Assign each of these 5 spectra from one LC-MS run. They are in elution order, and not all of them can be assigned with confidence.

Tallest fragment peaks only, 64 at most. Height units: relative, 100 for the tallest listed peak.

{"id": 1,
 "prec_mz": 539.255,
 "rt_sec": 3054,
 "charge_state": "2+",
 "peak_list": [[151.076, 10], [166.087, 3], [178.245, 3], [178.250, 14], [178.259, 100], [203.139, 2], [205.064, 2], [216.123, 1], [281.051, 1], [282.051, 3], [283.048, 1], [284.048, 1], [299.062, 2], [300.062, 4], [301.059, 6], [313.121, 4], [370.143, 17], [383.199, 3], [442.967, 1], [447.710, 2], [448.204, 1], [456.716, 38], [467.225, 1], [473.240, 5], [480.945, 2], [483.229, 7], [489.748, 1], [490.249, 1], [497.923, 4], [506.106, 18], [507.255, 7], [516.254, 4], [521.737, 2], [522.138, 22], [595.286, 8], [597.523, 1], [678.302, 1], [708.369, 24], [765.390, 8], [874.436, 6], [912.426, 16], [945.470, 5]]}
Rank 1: HITDQIGM[+15.9949]F, fairly high
Share of listed intensity explained: 38%; Observed mass: 1076.495 Da
Ion assignments: b8++ 456.72; b6 708.37; y3 370.14; b8 912.43; b5 595.29; b7 765.39; y4 483.23; parent-CH4SO++ 507.26; y2 313.12; y1 166.09; b7++ 383.20; b8-H2O++ 447.71; b8-NH3++ 448.20; b4 467.23

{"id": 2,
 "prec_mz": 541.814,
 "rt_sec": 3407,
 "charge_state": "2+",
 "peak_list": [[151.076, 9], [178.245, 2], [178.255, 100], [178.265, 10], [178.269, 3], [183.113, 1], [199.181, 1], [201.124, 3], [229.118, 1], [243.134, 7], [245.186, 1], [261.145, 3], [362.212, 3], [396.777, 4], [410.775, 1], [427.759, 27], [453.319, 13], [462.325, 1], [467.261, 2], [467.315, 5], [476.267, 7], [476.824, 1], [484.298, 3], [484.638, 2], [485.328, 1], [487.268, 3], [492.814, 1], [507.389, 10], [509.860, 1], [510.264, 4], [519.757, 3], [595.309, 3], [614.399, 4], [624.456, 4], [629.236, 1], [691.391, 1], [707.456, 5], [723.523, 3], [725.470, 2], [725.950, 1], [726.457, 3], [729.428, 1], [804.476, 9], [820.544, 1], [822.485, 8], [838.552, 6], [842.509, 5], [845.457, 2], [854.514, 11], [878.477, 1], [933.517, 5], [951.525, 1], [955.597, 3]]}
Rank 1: EVPNRIIEI, low
Observed mass: 1081.613 Da
Ion assignments: y7++ 427.76; y7 854.51; b7-H2O 804.48; b7 822.49; b8++ 476.27; y2-H2O 243.13; b8-H2O 933.52; y2 261.15; a2 201.12; b8-H2O++ 467.26; b2 229.12; b8 951.53; b6-H2O 691.39

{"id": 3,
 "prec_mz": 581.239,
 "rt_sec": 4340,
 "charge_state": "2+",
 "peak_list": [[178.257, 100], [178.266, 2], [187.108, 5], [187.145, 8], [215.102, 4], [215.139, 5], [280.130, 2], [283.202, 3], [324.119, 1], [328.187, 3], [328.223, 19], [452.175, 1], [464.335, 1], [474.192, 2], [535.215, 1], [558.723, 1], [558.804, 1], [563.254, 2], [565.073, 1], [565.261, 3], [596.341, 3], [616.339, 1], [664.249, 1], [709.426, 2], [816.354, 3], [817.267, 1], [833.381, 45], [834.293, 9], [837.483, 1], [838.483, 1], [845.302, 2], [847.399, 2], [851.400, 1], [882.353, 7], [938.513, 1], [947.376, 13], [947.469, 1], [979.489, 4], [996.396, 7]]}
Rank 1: VDCCVFQSNF, low
Observed mass: 1160.463 Da
Ion assignments: y8 947.38; b8 882.35; b9 996.40; a2 187.11; b2 215.10; y2 280.13

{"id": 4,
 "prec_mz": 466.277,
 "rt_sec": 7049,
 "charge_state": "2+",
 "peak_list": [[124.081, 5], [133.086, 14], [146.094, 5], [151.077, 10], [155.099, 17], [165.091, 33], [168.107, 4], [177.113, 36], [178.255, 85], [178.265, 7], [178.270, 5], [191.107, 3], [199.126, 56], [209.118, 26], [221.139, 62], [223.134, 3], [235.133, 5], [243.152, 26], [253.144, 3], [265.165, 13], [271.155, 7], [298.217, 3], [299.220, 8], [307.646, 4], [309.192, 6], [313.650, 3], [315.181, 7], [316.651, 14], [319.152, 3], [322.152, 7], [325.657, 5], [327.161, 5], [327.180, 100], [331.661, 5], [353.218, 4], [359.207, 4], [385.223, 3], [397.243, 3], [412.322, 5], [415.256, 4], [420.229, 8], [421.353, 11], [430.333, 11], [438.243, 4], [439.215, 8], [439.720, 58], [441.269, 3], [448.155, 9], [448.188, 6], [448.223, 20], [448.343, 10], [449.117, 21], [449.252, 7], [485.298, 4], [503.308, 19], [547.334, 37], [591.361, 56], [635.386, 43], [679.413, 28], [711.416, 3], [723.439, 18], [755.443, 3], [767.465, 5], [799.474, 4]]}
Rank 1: no reliable match
Observed mass: 930.539 Da

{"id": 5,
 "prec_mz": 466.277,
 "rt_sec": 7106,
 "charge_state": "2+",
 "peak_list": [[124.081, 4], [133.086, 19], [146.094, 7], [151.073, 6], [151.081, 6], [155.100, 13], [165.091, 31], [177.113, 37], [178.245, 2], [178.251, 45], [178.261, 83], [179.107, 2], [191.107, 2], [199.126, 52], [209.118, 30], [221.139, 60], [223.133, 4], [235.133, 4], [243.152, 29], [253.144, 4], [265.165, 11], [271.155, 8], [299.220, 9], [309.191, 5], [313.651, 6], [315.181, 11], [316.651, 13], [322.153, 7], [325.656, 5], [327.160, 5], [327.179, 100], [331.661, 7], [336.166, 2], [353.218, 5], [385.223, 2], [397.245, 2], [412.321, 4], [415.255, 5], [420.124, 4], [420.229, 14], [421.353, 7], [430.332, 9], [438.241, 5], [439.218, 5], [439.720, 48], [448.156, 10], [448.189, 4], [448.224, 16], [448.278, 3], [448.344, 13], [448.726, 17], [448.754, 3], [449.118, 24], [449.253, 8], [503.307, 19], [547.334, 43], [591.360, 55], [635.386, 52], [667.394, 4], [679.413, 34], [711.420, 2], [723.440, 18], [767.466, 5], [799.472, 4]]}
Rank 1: unidentified
Observed mass: 930.539 Da

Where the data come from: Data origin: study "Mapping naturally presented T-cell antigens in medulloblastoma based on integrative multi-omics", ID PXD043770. Sample source (organism): Homo sapiens. The sample: material: brain tumor tissue; clinical group: medulloblastoma; extract: HLA class I immunoprecipitation (W6/32). Protease: none. For these measurements the instrument was Orbitrap Fusion Lumos and fragmentation was done by CID.